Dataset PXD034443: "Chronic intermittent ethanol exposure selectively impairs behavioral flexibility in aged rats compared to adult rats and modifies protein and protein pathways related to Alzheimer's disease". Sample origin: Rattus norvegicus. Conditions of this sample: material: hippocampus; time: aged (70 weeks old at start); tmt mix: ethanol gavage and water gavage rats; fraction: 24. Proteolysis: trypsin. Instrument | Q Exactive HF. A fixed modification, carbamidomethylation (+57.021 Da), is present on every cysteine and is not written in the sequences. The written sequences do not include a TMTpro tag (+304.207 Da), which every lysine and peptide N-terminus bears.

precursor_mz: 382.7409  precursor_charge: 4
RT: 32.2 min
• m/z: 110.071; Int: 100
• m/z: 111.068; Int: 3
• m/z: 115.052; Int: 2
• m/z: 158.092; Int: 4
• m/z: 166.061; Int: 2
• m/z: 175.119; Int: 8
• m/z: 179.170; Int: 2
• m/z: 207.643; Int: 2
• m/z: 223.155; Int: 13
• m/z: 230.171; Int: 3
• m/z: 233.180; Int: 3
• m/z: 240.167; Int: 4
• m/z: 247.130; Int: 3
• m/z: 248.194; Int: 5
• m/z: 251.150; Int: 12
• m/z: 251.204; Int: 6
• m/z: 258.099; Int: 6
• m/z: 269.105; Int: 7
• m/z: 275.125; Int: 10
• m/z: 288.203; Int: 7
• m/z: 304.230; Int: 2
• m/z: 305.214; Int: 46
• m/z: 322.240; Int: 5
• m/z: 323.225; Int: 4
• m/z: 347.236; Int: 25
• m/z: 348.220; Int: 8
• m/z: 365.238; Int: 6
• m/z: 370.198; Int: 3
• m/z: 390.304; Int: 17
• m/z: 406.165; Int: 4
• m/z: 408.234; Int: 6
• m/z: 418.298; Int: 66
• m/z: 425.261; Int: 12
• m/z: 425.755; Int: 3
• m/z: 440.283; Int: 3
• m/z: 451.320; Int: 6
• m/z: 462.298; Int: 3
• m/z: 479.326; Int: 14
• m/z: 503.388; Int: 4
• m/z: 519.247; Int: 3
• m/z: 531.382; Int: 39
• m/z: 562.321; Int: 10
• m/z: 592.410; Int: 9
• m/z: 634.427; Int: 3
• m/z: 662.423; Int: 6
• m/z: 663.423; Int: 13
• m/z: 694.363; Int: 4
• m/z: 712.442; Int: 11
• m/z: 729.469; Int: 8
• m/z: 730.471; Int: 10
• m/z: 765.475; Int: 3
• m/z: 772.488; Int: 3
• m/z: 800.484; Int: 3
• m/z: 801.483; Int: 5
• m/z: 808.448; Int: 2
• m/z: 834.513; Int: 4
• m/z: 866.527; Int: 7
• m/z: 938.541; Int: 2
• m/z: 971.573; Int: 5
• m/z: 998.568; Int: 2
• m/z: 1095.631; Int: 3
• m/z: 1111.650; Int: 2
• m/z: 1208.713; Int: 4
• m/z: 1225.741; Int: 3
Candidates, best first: {"LIMTQVSK": "95%"}
PTMs: only the fixed ones
Chemical formula: C56[13C]14H124N12[15N]4O18S
Theoretical neutral mass: 1526.9351 Da
Share of listed intensity explained: 33%
Backbone bonds with an ion: 5 of 7
From protein: Glypican-3 (Gpc3, P13265)
Neutral mass: 1526.934 Da
Residues the ladder does not order: Q5-S7
Peak annotations: 305.214 = cleaved tag, 390.304 = a1, 418.298 = b1, 451.320 = y1, 503.388 = a2, 531.382 = b2, 634.427 = a3, 662.423 = b3, 765.475 = y4, 866.527 = y5